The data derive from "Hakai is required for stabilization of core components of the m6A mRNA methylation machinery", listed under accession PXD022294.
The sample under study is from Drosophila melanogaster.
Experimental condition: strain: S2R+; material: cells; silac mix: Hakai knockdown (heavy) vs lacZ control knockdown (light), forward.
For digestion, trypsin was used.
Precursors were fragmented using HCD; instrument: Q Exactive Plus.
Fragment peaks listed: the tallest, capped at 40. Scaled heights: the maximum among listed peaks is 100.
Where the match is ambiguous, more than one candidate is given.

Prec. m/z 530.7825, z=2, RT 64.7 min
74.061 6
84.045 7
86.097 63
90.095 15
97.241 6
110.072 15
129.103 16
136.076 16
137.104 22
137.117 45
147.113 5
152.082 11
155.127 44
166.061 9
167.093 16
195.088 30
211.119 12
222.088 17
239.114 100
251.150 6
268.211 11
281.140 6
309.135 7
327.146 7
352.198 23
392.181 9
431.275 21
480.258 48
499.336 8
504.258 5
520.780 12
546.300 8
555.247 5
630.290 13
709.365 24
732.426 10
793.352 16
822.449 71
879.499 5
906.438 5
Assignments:
74.061: a1
86.097: L/I immonium
110.072: H immonium
136.076: Y immonium
137.117: y1-H2O
155.127: y1
211.119: a2
239.114: b2
251.150: internal HL
268.211: y2
352.198: b3
392.181: internal LYD
431.275: y3
480.258: y7++
546.300: y4
555.247: internal LYDY
630.290: b5
709.365: y5
793.352: b6
822.449: y6
906.438: b7
Putative peptide: THLYDYLK(+8.01)
P(correct): 0.99
Error: +2.3 ppm; Explained intensity: 72%; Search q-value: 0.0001; Precursor neutral mass: 1059.550 Da